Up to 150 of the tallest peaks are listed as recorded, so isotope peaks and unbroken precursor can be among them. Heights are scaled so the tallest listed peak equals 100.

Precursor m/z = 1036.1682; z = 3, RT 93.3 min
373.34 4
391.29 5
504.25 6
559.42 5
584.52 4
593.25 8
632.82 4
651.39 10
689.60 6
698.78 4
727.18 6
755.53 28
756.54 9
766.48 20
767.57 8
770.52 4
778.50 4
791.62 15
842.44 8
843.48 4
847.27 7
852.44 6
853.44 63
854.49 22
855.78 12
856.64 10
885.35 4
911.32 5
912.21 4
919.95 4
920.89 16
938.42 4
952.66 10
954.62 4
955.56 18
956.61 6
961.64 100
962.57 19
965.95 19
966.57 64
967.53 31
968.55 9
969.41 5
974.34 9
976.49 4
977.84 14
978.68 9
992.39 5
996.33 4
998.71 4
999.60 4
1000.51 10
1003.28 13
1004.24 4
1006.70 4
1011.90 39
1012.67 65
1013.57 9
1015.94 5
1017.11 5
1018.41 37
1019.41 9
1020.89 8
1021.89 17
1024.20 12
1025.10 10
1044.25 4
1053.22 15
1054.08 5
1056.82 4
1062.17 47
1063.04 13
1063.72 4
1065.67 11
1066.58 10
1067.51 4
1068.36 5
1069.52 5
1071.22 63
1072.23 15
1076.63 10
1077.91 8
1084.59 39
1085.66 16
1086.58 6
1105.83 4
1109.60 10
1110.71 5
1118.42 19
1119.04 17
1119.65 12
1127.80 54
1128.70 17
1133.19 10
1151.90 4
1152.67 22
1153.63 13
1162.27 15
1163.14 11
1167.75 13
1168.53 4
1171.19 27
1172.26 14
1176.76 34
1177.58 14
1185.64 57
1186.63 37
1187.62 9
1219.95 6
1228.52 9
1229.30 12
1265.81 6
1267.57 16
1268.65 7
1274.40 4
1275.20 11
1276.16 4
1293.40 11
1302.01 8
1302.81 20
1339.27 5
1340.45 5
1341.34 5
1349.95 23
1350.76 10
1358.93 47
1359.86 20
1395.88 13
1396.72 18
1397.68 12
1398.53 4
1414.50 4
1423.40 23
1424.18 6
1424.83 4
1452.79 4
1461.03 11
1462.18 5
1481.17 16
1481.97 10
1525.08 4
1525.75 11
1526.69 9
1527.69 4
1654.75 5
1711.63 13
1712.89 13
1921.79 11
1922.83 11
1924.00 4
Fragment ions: 373.34 -> y3-H2O, 391.29 -> y3, 504.25 -> y4, 559.42 -> b5, 651.39 -> y5, 727.18 -> b14++, 755.53 -> b7, 756.54 -> b7 13C, 766.48 -> y6, 767.57 -> y6 13C, 791.62 -> b15++, 842.44 -> b8, 843.48 -> b8 13C, 853.44 -> y7, 854.49 -> y7 13C, 952.66 -> y17-H2O++, 955.56 -> b9, 956.61 -> b9 13C, 961.64 -> y17++, 966.57 -> y8, 967.53 -> y8 13C, 974.34 -> y26+++, 1011.90 -> y18++, 1021.89 -> b19++, 1062.17 -> b20-H2O++, 1065.67 -> y9, 1071.22 -> b20++, 1076.63 -> y19++, 1084.59 -> b10, 1085.66 -> b10 13C, 1127.80 -> b21++, 1133.19 -> y20++, 1152.67 -> y10, 1153.63 -> y10 13C, 1162.27 -> b22-H2O++, 1167.75 -> y21-H2O++ or b11-H2O, 1171.19 -> b22++, 1176.76 -> y21++, 1185.64 -> b11, 1186.63 -> b11 13C, 1228.52 -> b23++, 1267.57 -> y11, 1268.65 -> y11 13C, 1293.40 -> b24-H2O++, 1339.27 -> y24++, 1349.95 -> b25-H2O++, 1358.93 -> b25++, 1395.88 -> b13, 1396.72 -> y12, 1397.68 -> y12 13C, 1423.40 -> b26++, 1452.79 -> b14, 1461.03 -> y26++, 1525.75 -> y13, 1526.69 -> y13 13C, 1654.75 -> y14
Suggested sequence: SVSREPVSLETPIGEEEDSVLSDFIEDK
Confidence in the match: 99%
Modified residues: none; Formula: C133H212N32O53; Precursor mass error: -1.6 ppm; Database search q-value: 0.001; Protein's organism: Borreliella burgdorferi; Observed mass: 3105.483 Da

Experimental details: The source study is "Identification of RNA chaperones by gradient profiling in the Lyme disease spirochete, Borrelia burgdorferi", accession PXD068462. Taxonomy: Borreliella burgdorferi. Conditions of this sample: run type: fraction series; strain: B31-5A4; material: cell lysate; medium: BSK-II medium; extract: glycerol gradient 10-40% fraction; fraction: fraction 5. Protease for the digest: trypsin. Spectra were acquired by CID fragmentation; the instrument was LTQ Orbitrap Velos. Fragment m/z values are accurate only to about 0.5.